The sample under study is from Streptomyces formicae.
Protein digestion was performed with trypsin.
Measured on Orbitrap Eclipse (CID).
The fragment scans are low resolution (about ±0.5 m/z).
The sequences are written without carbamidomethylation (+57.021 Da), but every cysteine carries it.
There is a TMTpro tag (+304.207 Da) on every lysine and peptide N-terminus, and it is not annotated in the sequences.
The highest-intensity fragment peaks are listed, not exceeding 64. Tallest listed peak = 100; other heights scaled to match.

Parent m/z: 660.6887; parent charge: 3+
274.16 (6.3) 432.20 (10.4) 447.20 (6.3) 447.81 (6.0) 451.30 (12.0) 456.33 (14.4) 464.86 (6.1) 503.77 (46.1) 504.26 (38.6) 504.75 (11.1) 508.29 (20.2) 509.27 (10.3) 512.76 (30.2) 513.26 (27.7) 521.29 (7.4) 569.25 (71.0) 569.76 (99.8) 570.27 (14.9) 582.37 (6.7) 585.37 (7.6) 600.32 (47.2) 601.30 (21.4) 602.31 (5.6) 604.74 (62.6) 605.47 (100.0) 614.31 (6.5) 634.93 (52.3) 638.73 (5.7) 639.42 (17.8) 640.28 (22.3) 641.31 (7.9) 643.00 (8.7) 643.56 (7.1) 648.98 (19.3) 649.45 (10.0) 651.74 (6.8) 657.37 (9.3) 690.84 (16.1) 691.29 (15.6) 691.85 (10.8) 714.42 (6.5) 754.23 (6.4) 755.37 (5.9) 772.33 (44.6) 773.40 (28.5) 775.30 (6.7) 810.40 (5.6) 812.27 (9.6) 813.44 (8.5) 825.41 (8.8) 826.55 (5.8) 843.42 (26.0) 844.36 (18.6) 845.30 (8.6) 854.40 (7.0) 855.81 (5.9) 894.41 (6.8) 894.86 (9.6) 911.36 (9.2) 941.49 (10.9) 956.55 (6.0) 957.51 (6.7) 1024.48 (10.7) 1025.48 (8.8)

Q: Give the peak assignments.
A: 274.16: y2 +VR, 432.20: y4 +GT, 600.32: y6 +PA, 657.37: y7 +G, 772.33: y8 +D, 843.42: y9 +A, 956.55: y10 +L, 810.40: b4, 911.36: b5 +T, 1024.48: b6 +L, 604.74: b8(2+) +LA, 690.84: b10(2+) +DG, 582.37: y6-H2O, 639.42: y7-H2O, 640.28: y7-NH3, 601.30: y6+i, 641.31: y7-NH3+i, 773.40: y8+i, 1025.48: b6+i

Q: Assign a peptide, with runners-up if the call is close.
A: AM[+15.9949]TWTLLADGPAGTVR
ID confidence: 99%

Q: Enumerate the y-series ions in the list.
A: y2, y4, y6, y7, y8, y9 and y10.